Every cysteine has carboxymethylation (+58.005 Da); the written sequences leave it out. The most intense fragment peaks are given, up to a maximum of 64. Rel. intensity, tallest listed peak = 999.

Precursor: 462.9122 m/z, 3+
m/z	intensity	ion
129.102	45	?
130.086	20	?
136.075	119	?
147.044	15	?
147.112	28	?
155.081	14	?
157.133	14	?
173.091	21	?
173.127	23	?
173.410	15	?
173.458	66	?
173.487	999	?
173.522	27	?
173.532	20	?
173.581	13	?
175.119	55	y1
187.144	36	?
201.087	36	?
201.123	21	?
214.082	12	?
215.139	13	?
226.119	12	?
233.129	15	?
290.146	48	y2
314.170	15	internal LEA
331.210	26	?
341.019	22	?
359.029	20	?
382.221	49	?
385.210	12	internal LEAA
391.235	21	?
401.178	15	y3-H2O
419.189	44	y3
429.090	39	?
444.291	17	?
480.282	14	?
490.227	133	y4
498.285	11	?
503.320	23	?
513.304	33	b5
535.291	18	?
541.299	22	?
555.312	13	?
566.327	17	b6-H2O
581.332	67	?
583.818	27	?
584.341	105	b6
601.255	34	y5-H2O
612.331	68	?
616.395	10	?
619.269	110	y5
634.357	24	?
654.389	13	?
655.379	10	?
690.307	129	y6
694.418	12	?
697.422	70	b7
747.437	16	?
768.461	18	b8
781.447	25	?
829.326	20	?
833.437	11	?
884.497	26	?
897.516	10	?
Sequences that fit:
* AKLEAAIAEAEDR, probability 0.99
Modifications: none; Chemical formula: C58H99N17O22; Explained intensity: 27%; Neutral mass: 1385.715 Da
Looks chimeric with: YGGPQHIVGSPFK/3 at m/z 462.91, with y1 147.112, y3 391.235, y5 535.291, y6 634.357, y7 747.437, y8 884.497

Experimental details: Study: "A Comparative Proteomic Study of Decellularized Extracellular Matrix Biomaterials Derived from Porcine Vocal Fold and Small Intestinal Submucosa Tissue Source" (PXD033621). The sample under study is from Sus scrofa. Proteolytic enzyme: trypsin. Note that the instrument was Orbitrap Fusion.